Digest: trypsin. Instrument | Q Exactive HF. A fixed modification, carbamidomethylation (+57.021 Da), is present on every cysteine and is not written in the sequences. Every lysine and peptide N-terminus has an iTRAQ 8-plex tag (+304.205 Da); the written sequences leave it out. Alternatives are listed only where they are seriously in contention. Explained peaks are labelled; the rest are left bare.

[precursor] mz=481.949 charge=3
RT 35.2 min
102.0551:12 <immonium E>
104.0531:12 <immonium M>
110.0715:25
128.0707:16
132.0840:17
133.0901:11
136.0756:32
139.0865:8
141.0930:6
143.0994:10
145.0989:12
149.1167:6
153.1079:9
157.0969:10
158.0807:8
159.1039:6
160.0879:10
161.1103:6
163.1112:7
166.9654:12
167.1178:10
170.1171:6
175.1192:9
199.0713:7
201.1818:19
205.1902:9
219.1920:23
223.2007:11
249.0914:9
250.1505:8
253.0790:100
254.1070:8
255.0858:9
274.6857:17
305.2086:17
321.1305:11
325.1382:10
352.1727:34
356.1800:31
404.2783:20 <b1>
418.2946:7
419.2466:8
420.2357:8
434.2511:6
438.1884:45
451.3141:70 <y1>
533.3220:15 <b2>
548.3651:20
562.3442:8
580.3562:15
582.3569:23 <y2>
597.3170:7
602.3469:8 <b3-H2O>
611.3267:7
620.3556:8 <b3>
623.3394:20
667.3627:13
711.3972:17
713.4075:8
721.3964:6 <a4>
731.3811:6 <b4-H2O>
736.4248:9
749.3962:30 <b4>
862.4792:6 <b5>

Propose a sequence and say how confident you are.
VESELMK
Probability: 0.98

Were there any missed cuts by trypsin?
The peptide contains none.